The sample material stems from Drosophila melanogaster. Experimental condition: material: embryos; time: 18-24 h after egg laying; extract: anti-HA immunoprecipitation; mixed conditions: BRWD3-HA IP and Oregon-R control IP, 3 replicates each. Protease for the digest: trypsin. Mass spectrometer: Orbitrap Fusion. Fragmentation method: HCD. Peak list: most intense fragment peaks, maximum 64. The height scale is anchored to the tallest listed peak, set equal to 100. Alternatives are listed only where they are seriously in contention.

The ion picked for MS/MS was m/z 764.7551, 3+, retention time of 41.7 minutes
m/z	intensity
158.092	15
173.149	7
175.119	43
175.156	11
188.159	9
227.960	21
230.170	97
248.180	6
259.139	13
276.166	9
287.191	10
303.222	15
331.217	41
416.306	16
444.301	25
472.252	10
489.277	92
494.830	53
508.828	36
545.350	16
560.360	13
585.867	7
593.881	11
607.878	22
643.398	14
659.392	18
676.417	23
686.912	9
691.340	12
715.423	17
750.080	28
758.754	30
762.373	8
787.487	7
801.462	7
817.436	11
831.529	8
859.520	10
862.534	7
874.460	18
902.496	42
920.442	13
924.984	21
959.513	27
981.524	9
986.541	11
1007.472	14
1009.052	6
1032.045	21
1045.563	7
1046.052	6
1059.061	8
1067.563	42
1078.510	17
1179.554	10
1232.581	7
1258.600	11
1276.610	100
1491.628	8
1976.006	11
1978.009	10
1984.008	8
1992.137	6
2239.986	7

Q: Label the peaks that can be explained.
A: y1-NH3 at 158.09 | y1 at 175.12 | tag ion at 230.17 | y2-NH3 at 259.14 | y2 at 276.17 | a1 at 303.22 | b1 at 331.22 | a2 at 416.31 | b2 at 444.30 | y4-NH3 at 472.25 | y4 at 489.28 | b5²⁺ at 508.83 | b3 at 545.35 | b7²⁺ at 607.88 | b8²⁺ at 643.40 | b4 at 659.39 | b9²⁺ at 686.91 | y6 at 691.34 | b10²⁺ at 715.42 | prec-H2O³⁺ at 758.75 | y7 at 762.37 | b12²⁺ at 801.46 | y14²⁺ at 817.44 | y15²⁺ at 874.46 | b14²⁺ at 902.50 | y9 at 920.44 | y16²⁺ at 924.98 | b15²⁺ at 959.51 | y17²⁺ at 981.52 | y10 at 1007.47 | b16²⁺ at 1009.05 | y11 at 1078.51 | y12 at 1179.55 | y13-H2O at 1258.60 | y13 at 1276.61

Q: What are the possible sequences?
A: (tmt)-TITNK(tmt)PTASGTASDNVTR [confident, 99%]

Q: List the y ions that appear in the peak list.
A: y1, y2, y4, y6, y7, y9, y10, y11, y12, y13, y14, y15, y16 and y17.